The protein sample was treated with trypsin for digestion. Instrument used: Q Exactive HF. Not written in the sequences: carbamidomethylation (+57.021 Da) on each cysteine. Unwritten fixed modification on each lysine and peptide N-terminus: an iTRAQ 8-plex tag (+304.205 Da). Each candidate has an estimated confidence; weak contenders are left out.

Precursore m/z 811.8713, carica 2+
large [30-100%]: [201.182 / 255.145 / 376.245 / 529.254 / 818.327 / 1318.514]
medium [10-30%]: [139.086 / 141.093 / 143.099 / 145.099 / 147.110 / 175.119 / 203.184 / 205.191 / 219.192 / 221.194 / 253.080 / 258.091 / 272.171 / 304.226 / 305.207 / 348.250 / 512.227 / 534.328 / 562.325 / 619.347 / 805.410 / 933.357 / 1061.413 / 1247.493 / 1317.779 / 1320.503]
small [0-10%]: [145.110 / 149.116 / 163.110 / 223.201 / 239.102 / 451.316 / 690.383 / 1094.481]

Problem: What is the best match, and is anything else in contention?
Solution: AWGAN[Deamidated]CEPCPR - 0.99

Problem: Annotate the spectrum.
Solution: y1 175.12, y2-NH3 255.15, int PC 258.09, y2 272.17, a1 348.25, b1 376.25, y4-NH3 512.23, y4 529.25, a2 534.33, b2 562.33, b3 619.35, b4 690.38, b5 805.41, y6 818.33, y7 933.36, y9 1061.41, b7 1094.48, y10 1247.49